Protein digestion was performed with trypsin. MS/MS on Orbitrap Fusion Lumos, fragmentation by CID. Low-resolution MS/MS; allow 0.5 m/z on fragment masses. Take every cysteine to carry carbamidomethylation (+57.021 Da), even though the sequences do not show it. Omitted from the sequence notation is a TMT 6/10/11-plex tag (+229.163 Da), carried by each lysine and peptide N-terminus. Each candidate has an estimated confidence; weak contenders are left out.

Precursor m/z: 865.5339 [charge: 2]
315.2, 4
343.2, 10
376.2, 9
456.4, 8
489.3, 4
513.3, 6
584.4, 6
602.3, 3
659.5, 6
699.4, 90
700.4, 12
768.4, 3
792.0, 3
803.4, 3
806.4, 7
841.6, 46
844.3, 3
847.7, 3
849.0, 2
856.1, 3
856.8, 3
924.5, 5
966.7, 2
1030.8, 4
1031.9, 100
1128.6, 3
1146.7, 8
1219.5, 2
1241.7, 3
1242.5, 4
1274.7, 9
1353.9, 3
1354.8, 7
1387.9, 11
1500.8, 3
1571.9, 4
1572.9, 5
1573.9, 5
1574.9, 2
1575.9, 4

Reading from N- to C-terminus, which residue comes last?
K (lysine).

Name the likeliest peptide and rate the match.
ILGADPQFGLIK
Match probability: 99%

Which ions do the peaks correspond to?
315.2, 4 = a1
343.2, 10 = b1
376.2, 9 = y1
456.4, 8 = b2
489.3, 4 = y2
513.3, 6 = b3
584.4, 6 = ?
602.3, 3 = y3
659.5, 6 = y4
699.4, 90 = b5
700.4, 12 = b5 13C
768.4, 3 = a6
792.0, 3 = ?
803.4, 3 = ?
806.4, 7 = y5
841.6, 46 = ?
844.3, 3 = ?
847.7, 3 = ?
849.0, 2 = ?
856.1, 3 = ?
856.8, 3 = ?
924.5, 5 = b7
966.7, 2 = ?
1030.8, 4 = ?
1031.9, 100 = y7
1128.6, 3 = b9
1146.7, 8 = y8
1219.5, 2 = ?
1241.7, 3 = b10
1242.5, 4 = ?
1274.7, 9 = y10
1353.9, 3 = ?
1354.8, 7 = b11
1387.9, 11 = y11
1500.8, 3 = ?
1571.9, 4 = ?
1572.9, 5 = ?
1573.9, 5 = ?
1574.9, 2 = ?
1575.9, 4 = ?

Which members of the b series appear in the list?
b1, b2, b3, b5, b7, b9, b10 and b11.

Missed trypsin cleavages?
Zero.